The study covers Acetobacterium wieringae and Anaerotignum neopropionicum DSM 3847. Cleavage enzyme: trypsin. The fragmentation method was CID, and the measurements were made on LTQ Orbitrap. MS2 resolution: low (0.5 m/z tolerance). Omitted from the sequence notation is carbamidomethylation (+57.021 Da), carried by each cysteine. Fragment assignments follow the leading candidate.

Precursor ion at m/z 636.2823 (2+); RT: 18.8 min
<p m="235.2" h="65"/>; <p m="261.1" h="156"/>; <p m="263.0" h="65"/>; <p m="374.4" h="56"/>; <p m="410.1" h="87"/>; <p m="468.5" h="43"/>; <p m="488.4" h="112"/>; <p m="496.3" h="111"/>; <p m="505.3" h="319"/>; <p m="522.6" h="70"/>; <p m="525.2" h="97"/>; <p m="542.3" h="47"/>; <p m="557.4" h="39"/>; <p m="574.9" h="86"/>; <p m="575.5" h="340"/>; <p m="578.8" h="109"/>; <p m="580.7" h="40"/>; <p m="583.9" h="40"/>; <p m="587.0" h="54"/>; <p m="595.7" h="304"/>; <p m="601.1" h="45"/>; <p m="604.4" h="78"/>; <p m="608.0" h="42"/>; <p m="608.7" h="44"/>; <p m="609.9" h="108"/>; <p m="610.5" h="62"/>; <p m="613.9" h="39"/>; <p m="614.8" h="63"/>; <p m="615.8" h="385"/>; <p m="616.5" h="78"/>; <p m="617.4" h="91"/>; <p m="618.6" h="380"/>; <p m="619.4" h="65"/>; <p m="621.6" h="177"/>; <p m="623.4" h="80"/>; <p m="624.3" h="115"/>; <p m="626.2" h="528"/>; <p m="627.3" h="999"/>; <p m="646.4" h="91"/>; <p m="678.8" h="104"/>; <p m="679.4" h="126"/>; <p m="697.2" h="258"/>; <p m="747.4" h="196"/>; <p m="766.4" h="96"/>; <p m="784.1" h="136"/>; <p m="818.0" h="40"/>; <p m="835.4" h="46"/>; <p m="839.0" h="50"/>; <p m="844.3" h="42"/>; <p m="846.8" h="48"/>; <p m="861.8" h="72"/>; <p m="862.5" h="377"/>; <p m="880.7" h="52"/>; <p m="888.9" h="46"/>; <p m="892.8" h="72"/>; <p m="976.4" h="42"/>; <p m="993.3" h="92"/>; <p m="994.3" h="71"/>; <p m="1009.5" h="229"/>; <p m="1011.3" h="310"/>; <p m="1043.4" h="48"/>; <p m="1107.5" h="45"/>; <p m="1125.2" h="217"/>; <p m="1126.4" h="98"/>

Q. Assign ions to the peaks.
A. 261.1 y2+ | 488.4 y4+ | 575.5 y5+ | 646.4 y6+ | 747.4 y7+ | 862.5 y8+ | 1009.5 y9+ | 505.3 y9++ | 578.8 y10++ | 263.0 b2+ | 410.1 b3+ | 525.2 b4+ | 626.2 b5+ | 697.2 b6+ | 784.1 b7+ | 1011.3 b9+ | 557.4 y5-H2O+ | 844.3 y8-H2O+ | 496.3 y9-H2O++ | 679.4 b6-H2O+ | 766.4 b7-H2O+ | 993.3 b9-H2O+ | 1107.5 b10-H2O+ | 235.2 a2+ | 627.3 prec-H2O++

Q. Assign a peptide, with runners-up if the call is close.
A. DFM[+15.9949]DTASNINK
Estimated probability: 0.99

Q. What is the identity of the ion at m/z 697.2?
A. The peak at m/z 697.2 comes from b6+, that is, the first 6 residues (DFMDTA), charge 1+.